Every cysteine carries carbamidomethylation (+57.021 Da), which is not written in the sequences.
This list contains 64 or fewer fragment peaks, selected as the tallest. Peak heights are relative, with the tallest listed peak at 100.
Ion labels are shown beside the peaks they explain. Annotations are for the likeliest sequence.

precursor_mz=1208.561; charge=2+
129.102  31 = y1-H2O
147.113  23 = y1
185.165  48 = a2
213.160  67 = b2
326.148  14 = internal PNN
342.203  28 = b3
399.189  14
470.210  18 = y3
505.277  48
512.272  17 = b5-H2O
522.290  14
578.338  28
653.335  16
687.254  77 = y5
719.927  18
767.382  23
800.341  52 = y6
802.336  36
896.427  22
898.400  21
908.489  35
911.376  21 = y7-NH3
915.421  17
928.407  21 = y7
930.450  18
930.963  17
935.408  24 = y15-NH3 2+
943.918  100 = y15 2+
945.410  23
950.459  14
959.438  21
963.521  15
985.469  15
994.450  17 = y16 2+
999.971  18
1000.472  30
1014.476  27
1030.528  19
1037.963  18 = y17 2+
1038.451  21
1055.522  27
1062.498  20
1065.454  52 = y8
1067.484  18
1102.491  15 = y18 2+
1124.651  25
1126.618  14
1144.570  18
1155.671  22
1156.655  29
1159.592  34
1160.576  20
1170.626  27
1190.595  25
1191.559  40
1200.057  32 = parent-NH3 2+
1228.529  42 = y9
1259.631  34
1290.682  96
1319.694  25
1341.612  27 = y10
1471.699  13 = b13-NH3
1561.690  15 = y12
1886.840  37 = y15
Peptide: VLESTPNNGYLYHQIGCCYK (confidence 99%)
Chemical formula: C106H158N28O33S2
Monoisotopic mass: 2415.0988 Da
Share of listed intensity explained: 45%
Protein match: Interferon-induced protein with tetratricopeptide repeats 3 (IFIT3, O14879)
Position in protein: 267-286

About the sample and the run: The sample was sourced from Homo sapiens. Digestion of the proteins employed trypsin. Method used for fragmentation: HCD.